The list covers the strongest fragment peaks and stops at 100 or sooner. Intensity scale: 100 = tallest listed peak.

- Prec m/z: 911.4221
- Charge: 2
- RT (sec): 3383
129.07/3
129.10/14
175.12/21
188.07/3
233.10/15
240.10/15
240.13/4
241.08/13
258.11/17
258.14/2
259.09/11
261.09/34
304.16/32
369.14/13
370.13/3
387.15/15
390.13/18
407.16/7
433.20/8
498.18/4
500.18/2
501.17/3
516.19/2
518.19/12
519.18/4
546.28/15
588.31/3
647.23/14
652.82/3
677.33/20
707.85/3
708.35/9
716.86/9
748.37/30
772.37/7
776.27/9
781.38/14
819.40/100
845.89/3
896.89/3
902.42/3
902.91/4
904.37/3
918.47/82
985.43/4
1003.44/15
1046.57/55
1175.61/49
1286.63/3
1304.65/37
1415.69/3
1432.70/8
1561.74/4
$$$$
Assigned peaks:
- 175.12: y1
- 233.10: a2
- 240.10: int EQ-H2O
- 241.08: int EE-H2O
- 258.11: int EQ
- 259.09: int EE
- 261.09: b2
- 304.16: y2
- 369.14: int EEQ-H2O
- 387.15: int EEQ
- 390.13: b3
- 433.20: y3
- 500.18: b4-H2O
- 501.17: b4-NH3
- 518.19: b4
- 546.28: y4
- 588.31: y10++
- 647.23: b5
- 652.82: y11++
- 677.33: y5
- 707.85: y12-H2O++
- 708.35: y12-NH3++
- 716.86: y12++
- 748.37: y6
- 772.37: y13-H2O++
- 776.27: b6
- 781.38: y13++
- 819.40: y7
- 845.89: y14++
- 902.42: prec-H2O++
- 902.91: prec-NH3++
- 904.37: b7
- 918.47: y8
- 985.43: b8-H2O
- 1003.44: b8
- 1046.57: y9
- 1175.61: y10
- 1286.63: y11-H2O
- 1304.65: y11
- 1415.69: y12-NH3
- 1432.70: y12
- 1561.74: y13
Interpretation: MEEQEEKVAAMLEER (confidence 99%)
Monoisotopic mass: 1820.8285 Da
Precursor error: +0.7 ppm
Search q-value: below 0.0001
From protein: Myosin motor domain-containing protein (DPMN_026642, A0A9D4RDQ0)
Species: Dreissena polymorpha
Measured neutral mass: 1820.830 Da

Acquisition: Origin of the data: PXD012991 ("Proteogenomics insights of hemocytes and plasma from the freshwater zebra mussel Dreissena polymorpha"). Species: Dreissena polymorpha. Digested with trypsin. Mass spectrometer: Q Exactive.